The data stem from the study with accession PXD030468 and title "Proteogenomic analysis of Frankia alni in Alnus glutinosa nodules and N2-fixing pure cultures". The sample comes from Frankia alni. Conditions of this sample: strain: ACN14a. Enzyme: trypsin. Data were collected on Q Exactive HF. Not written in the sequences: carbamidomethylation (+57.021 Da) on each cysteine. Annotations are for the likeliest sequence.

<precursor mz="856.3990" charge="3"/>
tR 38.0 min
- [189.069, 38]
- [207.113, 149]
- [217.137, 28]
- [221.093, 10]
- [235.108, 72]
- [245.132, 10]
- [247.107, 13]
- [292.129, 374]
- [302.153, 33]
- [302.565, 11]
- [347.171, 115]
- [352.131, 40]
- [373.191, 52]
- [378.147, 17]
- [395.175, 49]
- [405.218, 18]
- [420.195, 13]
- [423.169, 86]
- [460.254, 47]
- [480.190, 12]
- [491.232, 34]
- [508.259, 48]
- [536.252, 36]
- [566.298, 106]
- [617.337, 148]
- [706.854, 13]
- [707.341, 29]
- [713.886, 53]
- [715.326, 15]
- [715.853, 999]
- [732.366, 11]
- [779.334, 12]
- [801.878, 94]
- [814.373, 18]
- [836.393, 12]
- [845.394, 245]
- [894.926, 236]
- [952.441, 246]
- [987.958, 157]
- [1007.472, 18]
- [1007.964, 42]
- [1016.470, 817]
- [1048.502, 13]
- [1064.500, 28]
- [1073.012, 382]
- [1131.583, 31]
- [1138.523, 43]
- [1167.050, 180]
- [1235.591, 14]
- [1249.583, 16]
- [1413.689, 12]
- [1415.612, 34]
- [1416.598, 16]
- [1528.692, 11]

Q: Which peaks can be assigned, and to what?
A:
189.07: internal-GM
207.11: a2+
217.14: internal-ML-CO
221.09: internal-YG
235.11: b2+
245.13: internal-ML
292.13: b3+
302.15: internal-GML
352.13: internal-YGM
373.19: internal-MLGA
395.18: a4+
423.17: b4+
508.26: a5+
536.25: b5+
566.30: y10++
617.34: y5+
706.85: y13-H2O++
707.34: y13-NH3++
715.85: y13++
732.37: y6+
779.33: b8+
801.88: y15++
836.39: y16-H2O++
845.39: y16++
894.93: y17++
952.44: y18++
987.96: y19++
1007.47: y20-H2O++
1007.96: y20-NH3++
1016.47: y20++
1064.50: y21-NH3++
1073.01: y21++
1131.58: y10+
1138.52: y22++
1167.05: y23++
1528.69: y14-NH3+

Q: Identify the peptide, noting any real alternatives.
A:
1) AYGMLGADVSGDPSDRTAADNQTVR | firm

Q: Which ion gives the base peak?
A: The peak at m/z 715.853 is y13++: the last 13 residues (PSDRTAADNQTVR), charge 2+.